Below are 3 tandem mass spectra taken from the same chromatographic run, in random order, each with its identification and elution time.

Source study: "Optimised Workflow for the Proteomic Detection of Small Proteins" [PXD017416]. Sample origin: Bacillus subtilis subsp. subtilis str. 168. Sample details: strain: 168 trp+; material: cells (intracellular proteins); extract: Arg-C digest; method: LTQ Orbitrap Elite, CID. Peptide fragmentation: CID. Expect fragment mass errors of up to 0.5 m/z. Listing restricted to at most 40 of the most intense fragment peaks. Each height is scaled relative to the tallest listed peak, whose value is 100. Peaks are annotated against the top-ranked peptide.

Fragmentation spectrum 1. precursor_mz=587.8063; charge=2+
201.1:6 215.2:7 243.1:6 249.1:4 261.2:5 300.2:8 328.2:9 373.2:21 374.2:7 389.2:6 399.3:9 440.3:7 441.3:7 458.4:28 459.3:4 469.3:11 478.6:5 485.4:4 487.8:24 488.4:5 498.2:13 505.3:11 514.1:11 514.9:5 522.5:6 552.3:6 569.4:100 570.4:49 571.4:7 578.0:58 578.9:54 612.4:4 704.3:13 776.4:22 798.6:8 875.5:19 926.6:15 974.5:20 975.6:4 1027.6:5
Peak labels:
* 201.1 = b2
* 249.1 = y2
* 300.2 = b3
* 399.3 = b4
* 487.8 = y9^2
* 505.3 = b10-H2O^2
* 612.4 = b6
* 776.4 = y7
* 798.6 = b8
* 875.5 = y8
* 926.6 = b9
* 974.5 = y9
* 975.6 = y9 13C
* 1027.6 = b10
Peptide call: TVVVGRGEQTE
Conf.: 99%
Alternatives: none
RT (min): 14.1

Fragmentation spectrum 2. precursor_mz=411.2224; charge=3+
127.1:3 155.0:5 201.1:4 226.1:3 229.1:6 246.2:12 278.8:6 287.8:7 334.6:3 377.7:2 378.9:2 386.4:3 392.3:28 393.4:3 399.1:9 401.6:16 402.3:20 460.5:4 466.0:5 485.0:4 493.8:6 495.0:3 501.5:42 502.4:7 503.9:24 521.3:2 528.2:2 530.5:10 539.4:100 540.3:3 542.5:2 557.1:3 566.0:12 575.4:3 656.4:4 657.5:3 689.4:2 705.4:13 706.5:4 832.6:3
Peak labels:
* 127.1 = a2
* 155.0 = b2
* 226.1 = b3
* 246.2 = y2
* 392.3 = y11^3
* 460.5 = y8^2
* 493.8 = b10^2
* 503.9 = y9^2
* 530.5 = y10-H2O^2
* 539.4 = y10^2
* 575.4 = y5
* 832.6 = y7
Peptide call: GPASSEKTVEVK
Conf.: 99%
Alternatives: none
RT (min): 10.4

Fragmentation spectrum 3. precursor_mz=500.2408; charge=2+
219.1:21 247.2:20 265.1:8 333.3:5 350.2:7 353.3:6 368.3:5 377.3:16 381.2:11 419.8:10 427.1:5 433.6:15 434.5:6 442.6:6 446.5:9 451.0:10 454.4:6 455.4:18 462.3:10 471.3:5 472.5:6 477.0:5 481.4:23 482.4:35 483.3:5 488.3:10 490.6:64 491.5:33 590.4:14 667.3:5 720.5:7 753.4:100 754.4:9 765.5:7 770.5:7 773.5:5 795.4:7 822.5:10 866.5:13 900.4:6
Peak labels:
* 219.1 = a2
* 247.2 = b2
* 333.3 = y3
* 368.3 = y6-H2O^2
* 377.3 = y6^2
* 451.0 = y7^2
* 462.3 = y4
* 590.4 = y5
* 667.3 = b5
* 753.4 = y6
* 754.4 = y6 13C
* 795.4 = b6
* 866.5 = b7
* 900.4 = y7
Peptide call: VFYQEKAD
Conf.: 99%
Alternatives: none
RT (min): 18.4